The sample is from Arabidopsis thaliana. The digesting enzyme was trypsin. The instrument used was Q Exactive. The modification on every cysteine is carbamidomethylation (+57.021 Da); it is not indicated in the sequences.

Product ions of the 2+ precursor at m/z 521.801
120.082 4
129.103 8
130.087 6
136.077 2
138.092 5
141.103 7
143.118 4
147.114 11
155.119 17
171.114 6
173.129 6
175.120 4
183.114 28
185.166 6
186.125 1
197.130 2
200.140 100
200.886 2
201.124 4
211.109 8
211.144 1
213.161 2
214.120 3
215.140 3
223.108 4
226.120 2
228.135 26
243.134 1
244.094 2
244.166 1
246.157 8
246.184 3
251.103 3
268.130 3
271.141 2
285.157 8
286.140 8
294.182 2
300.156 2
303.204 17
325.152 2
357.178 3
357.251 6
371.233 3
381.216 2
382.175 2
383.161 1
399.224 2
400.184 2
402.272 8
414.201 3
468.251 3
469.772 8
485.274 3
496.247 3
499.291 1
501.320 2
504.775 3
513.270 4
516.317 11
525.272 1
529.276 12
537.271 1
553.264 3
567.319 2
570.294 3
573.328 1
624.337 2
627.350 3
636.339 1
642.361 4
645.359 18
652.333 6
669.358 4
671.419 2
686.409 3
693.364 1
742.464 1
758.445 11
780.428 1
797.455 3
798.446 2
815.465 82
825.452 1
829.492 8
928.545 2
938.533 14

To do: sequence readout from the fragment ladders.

A precursor at m/z 521.801 with charge 2+ means a neutral mass of 1041.587 Da.

Stepping through the y ions from the C-terminus, beginning from water plus a proton (19.018):
y1 147.114: +128.096 = K
y2 246.184: +99.070 = V
y3 303.204: +57.020 = G
y4 402.272: +99.068 = V
y5 516.317: +114.045 = N
y6 645.359: +129.042 = E
y7 758.445: +113.086 = L/I
y8 815.465: +57.020 = G
y9 928.545: +113.080 = L/I
Mass difference, last y ion to MH+: 114.05 = N

b-ion ladder, read starting at the N-terminus, from a single proton (1.007):
b2 228.135: +227.128 = maybe A + R, or L/I + N, or Q + V; order not shown
b3 285.157: +57.022 = G

NLGLENVGVK, calculated mass 1041.582 Da, is the peptide that was matched. These steps cannot tell L from I.

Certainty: 99%
Assignments:
ion	m/z
y1	147.114
y2	246.184
y3	303.204
y4	402.272
y5	516.317
y6	645.359
y7	758.445
y8	815.465
y9	928.545
b2	228.135
b3	285.157
y1-H2O	129.103
y1-NH3	130.087
y5-NH3	499.291
y6-H2O	627.350
y8-H2O	797.455
y8-NH3	798.446
b2-NH3	211.109
b3-NH3	268.130
b4-NH3	381.216
a2	200.140
internal LG-CO	143.118
internal LG	171.114
internal NV-CO	186.125
internal NV	214.120
internal LE-CO	215.140
internal LE	243.134
internal EN	244.094
internal NVG	271.141
internal GLE	300.156
internal LEN	357.178
internal ENVG	400.184
internal GLEN	414.201